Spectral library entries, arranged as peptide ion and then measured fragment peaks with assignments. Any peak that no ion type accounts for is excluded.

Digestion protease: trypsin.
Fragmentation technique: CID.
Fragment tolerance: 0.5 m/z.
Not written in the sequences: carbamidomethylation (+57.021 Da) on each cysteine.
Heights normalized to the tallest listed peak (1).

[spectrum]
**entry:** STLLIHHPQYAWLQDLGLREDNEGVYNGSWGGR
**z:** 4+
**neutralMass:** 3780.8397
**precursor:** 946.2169
| m/z (Th) | norm. int. | Ion |
| ----- | ----- | ----- |
| 631.36 | 0.21 | b11++ |
| 911.00 | 1.00 | b23+++ |
| 919.23 | 0.30 | y24+++ |
| 1111.61 | 0.32 | y20++ |
| 1261.36 | 0.22 | y22++ |
Est. probability: 0.99

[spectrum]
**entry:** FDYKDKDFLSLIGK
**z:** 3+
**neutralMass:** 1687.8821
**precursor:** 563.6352
| m/z (Th) | norm. int. | Ion |
| ----- | ----- | ----- |
| 235.05 | 0.18 | a2 |
| 263.02 | 0.22 | b2 |
| 476.26 | 1.00 | y12+++ |
| 511.03 | 0.24 | y9++ |
| 517.19 | 0.66 | y5 |
| 518.32 | 0.29 | y5 isotope |
| 630.34 | 0.48 | y6 or b10++ |
| 713.96 | 1.00 | y12++ |
| 771.63 | 0.60 | y13++ |
| 797.44 | 0.13 | b6 |
Est. probability: 0.99